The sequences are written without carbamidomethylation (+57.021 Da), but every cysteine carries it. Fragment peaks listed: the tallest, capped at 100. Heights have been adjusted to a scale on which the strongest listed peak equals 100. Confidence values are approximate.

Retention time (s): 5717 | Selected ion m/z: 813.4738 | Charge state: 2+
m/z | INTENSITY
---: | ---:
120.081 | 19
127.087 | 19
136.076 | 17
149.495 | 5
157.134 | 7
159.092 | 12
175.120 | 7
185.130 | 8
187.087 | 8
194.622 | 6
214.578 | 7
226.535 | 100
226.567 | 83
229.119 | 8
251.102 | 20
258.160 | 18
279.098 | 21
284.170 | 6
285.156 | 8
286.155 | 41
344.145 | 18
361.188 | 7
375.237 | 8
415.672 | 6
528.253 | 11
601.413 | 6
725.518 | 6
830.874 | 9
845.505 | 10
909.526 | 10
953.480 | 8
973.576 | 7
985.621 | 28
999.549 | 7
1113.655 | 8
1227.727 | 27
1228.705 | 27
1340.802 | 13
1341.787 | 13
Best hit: VWINQGDIVLLSLR [very strong]
Molecular formula: C75H124N20O20 | Theoretical neutral mass: 1624.9301 Da | Share of listed intensity explained: 26% | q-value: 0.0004 | Measured neutral mass: 1624.933 Da | Order not fixed by the main ion series: V1-W2, G6-V9, S12-L13
Peak assignments: y1 175.120, y3 375.237, y5 601.413, y9 985.621, y10 1113.655, y11 1227.727, y12 1340.802, b2 286.155, a2 258.160, imm(W) 159.092

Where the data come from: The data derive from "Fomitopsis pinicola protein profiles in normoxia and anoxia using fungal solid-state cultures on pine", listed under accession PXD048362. Species of origin: Fomitopsis pinicola. Protease used: trypsin. The peptides were measured on Orbitrap Exploris 480.